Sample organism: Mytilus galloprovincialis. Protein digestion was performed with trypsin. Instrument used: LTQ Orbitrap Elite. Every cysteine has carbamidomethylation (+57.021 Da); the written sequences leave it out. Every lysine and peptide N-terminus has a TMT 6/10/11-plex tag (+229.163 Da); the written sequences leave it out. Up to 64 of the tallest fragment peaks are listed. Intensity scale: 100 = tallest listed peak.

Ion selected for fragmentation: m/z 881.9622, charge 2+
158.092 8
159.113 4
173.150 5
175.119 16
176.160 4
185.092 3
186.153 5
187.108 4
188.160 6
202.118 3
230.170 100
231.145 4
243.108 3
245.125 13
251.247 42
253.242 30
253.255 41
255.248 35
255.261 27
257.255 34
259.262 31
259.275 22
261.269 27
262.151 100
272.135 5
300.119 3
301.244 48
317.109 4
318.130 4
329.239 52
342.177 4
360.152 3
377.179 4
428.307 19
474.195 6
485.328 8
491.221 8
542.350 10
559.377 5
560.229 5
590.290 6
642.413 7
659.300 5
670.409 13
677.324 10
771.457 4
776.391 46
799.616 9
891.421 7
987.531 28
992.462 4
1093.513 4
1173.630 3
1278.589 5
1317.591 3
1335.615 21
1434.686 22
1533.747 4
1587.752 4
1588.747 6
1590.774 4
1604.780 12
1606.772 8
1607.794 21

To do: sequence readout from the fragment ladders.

The neutral mass of the precursor (m/z 881.9622, 2+) is 1761.910 Da.

Starting from water plus a proton (19.018), the y series reads from the C-terminus:
y1 175.119: +156.101 = R
y2 262.151: +87.032 = S
y3 377.179: +115.028 = tentatively D
y(n) 491.221: +114.042 = tentatively N, or G + G
y(n) 590.290: +99.069 = V
y(n) 677.324: +87.034 = S
y(n) 776.391: +99.067 = V
y(n) 891.421: +115.030 = D
y(n) 992.462: +101.041 = T
y(n) 1093.513: +101.051 = T
y(n) 1278.589: +185.076 = a gap consistent with A + N, or G + Q
y(n) 1335.615: +57.026 = G
y(n) 1434.686: +99.071 = V
Going from the last y ion to the whole peptide (MH+): 328.23 = V with the terminal +229.16

The b series is read from the N-terminus and starts from a proton (1.007):
b1 329.239: +328.232 = V with the terminal +229.16
b2 428.307: +99.068 = V
b3 485.328: +57.021 = G
b4 542.350: +57.022 = G
b5 670.409: +128.059 = Q
b6 771.457: +101.048 = T
b8 987.531: +216.074 = a gap consistent with D + T, or E + S
b(n) 1173.630: +186.099 = a gap consistent with W, or S + V

From these steps alone: VVGGQTTDVSV(114.042 Da)(115.028 Da)SR.

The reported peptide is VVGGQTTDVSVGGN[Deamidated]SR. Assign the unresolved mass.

GG weighs 114.043, for the gap of 114.042.
N[Deamidated] weighs 115.027, for the gap of 115.028.
The whole peptide comes to 1761.906 Da, against 1761.910 measured.

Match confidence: confident, 99%
Fragment assignments: y1-NH3 = 158.092 | int VS-CO = 159.113 | y1 = 175.119 | int VS = 187.108 | intact tag = 230.170 | int GGQ = 243.108 | y2-NH3 = 245.125 | y2 = 262.151 | int TTD-H2O = 300.119 | a1 = 301.244 | int GGN[Deamidated]S = 317.109 | int TTD = 318.130 | b1 = 329.239 | int VGGQ = 342.177 | y3-NH3 = 360.152 | y3 = 377.179 | b2 = 428.307 | y5-NH3 = 474.195 | b3 = 485.328 | y5 = 491.221 | b4 = 542.350 | y6 = 590.290 | a5 = 642.413 | b5 = 670.409 | y7 = 677.324 | b6 = 771.457 | y8 = 776.391 | y9 = 891.421 | b8 = 987.531 | y10 = 992.462 | y11 = 1093.513 | b10 = 1173.630 | y13 = 1278.589 | y14 = 1335.615 | y15 = 1434.686